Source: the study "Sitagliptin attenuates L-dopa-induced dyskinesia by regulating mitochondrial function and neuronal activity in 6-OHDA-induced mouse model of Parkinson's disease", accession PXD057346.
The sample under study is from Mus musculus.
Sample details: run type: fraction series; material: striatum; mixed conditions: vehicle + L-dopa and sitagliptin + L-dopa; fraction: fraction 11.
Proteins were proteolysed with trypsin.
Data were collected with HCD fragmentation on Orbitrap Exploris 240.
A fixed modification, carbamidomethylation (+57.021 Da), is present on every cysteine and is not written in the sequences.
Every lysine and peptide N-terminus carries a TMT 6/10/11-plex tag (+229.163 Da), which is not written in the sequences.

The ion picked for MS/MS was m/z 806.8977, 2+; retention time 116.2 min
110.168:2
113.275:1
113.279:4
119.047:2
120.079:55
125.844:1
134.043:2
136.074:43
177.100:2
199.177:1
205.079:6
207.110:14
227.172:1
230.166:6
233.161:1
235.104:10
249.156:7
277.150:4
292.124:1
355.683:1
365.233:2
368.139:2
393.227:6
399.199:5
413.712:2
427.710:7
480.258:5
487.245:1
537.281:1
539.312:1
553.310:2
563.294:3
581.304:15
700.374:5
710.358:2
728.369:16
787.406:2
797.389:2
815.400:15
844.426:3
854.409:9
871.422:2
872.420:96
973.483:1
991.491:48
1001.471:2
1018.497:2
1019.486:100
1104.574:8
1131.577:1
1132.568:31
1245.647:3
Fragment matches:
* 120.079 = immonium F
* 134.043 = y1
* 136.074 = immonium Y
* 199.177 = internal II-CO
* 205.079 = y2
* 207.110 = internal FS-CO
* 227.172 = internal II
* 230.166 = tag ion
* 235.104 = internal FS
* 249.156 = internal IY-CO
* 277.150 = internal IY
* 292.124 = internal FSG
* 365.233 = a1
* 368.139 = y3
* 393.227 = b1
* 480.258 = b2
* 553.310 = a3
* 563.294 = b3-H2O
* 581.304 = b3
* 700.374 = a4
* 710.358 = b4-H2O
* 728.369 = b4
* 787.406 = a5
* 797.389 = b5-H2O
* 815.400 = b5
* 844.426 = a6
* 854.409 = b6-H2O
* 872.420 = b6
* 991.491 = a7
* 1001.471 = b7-H2O
* 1019.486 = b7
* 1104.574 = a8
* 1132.568 = b8
* 1245.647 = b9
Ranking:
1) YSTFSGFIIYAD - firm, 99%
Error: -13.3 ppm; Explained intensity: 93%; Backbone bonds with an ion: 11 of 11